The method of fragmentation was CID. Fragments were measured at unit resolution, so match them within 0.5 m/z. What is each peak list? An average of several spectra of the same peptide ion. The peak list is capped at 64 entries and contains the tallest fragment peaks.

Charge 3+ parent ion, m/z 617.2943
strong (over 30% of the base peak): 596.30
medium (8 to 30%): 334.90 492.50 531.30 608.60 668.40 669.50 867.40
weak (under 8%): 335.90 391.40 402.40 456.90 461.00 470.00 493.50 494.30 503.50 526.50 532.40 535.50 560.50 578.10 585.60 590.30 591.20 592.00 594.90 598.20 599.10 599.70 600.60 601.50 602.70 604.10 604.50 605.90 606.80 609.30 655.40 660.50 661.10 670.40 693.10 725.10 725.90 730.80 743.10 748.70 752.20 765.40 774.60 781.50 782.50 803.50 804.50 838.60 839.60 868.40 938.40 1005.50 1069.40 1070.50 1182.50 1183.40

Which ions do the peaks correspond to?
y5(2+) 334.90 | y3 402.40 | y7(2+) 456.90 | y8(2+) 492.50 | y4 531.30 | y4 isotope 532.40 | b11(2+) 660.50 | y5 668.40 | y5 isotope 669.50 | y6 781.50 | y6 isotope 782.50 | b14(2+) 838.60 | b7 867.40 | b7 isotope 868.40 | b8 938.40 | b9 1069.40 | b9 isotope 1070.50

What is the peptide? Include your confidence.
SRM(ox)PYTDAMIHEVQR (prob. 0.99)